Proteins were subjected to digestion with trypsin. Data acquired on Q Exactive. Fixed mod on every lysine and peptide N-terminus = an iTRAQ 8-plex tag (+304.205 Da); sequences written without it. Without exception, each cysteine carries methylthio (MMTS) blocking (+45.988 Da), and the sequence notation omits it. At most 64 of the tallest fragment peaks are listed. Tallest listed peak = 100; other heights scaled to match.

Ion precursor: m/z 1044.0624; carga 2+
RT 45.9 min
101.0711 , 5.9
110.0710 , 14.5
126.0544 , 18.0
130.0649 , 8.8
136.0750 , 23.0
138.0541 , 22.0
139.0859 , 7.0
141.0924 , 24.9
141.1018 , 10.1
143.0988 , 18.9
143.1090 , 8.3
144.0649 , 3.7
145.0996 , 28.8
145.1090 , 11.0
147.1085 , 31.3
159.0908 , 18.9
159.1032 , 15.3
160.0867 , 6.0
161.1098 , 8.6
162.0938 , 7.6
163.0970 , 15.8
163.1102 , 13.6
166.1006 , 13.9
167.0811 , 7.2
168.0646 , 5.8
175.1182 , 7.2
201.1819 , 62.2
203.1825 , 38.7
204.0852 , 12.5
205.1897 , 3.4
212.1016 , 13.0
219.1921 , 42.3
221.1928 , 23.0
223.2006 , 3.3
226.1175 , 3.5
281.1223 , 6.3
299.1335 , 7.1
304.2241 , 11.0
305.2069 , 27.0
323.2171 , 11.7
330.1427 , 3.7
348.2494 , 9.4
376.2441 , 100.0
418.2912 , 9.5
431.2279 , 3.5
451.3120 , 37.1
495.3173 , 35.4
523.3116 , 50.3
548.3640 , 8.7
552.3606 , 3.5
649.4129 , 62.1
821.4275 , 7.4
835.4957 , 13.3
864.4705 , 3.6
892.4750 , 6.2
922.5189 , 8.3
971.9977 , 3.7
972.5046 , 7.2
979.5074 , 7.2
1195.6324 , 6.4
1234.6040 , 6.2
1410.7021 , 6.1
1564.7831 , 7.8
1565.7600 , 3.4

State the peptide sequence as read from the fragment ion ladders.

The precursor is at m/z 1044.0624, its charge is 2+, and its neutral mass is 2086.110 Da.

In the y series, reading runs from the C-terminus and begins at water plus a proton (19.018):
y1 451.3120: +432.2942 = K(+304.21)
y2 552.3606: +101.0486 = T
y3 649.4129: +97.0523 = P
y4 835.4957: +186.0828 = W
y5 922.5189: +87.0232 = S
y7 1195.6324: +273.1135 = possibly S + W
y? 1564.7831: +369.1507 = a stretch of undetermined residues
Whole peptide (MH+) minus the last y ion: 522.33 = a stretch of undetermined residues

The b ladder begins at 1.007 (a proton) and is read from the N-terminus:
b1 376.2441: +375.2368 = A with the terminal +304.21
b2 523.3116: +147.0675 = F
b? 821.4275: +298.1159 = a stretch of undetermined residues
b? 892.4750: +71.0475 = A
b? 979.5074: +87.0324 = S

Given the precursor mass, the b ion at 979.5074 and the y ion at 922.5189 break bonds that are 186.10 apart: W

Partial sequence: AF[gap 298.1159]ASWSWPTK.

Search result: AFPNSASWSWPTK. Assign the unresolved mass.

- PNS: calculated 298.128, observed 298.1159
Total: 2086.110 Da calculated, 2086.110 Da from the precursor.

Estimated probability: 0.99
Explained peaks: 159.0908 imm. W | 281.1223 int(PNS-H2O) | 299.1335 int(PNS) | 305.2069 whole tag | 348.2494 a1+ | 376.2441 b1+ | 451.3120 y1+ | 495.3173 a2+ | 523.3116 b2+ | 552.3606 y2+ | 649.4129 y3+ | 821.4275 b5+ | 835.4957 y4+ | 892.4750 b6+ | 922.5189 y5+ | 979.5074 b7+ | 1195.6324 y7+ | 1234.6040 b9-H2O+ | 1564.7831 y11+